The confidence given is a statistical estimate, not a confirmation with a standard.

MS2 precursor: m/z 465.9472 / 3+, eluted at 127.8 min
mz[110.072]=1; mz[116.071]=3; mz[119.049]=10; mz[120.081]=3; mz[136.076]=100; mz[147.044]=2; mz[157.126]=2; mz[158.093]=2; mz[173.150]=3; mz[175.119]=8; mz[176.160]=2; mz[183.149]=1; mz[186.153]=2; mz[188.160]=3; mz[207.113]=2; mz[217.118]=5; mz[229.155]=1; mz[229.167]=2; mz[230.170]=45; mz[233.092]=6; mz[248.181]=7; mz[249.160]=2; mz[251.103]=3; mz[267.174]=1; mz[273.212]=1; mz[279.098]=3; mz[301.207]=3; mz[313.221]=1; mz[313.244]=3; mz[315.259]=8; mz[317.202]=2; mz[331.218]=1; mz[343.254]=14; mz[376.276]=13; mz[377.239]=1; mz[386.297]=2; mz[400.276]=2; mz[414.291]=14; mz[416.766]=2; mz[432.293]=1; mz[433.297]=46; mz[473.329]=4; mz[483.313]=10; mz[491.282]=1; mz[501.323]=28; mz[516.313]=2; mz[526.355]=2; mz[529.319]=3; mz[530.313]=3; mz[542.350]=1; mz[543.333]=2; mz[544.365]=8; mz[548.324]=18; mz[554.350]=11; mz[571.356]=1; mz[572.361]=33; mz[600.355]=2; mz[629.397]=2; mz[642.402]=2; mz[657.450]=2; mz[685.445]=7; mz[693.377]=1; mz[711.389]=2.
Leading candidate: [TMT6plex]-IASALYDGK[TMT6plex]
Reliability: 99%
Modified residues: a TMT 6/10/11-plex tag on the N-terminus and a TMT 6/10/11-plex tag on K9
Elemental formula: C58[13C]8H108N12[15N]2O18
Calculated monoisotopic mass: 1394.8175 Da
Matched intensity: 78%
Residues whose order the peaks leave open: none
Fragment assignments:
  136.08 imm. Y
  230.17 whole tag
  251.10 internal YD-CO
  279.10 internal YD
  315.26 a1
  343.25 b1
  376.28 y1
  386.30 a2
  414.29 b2
  433.30 y2
  473.33 a3
  483.31 b3-H2O
  501.32 b3
  530.31 y3-H2O
  544.37 a4
  548.32 y3
  554.35 b4-H2O
  572.36 b4
  657.45 a5
  685.45 b5
  693.38 y4-H2O
  711.39 y4

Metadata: In terms of species, the sample is from Emiliania huxleyi. Proteins were proteolysed with trypsin. These are HCD spectra acquired on Q Exactive HF.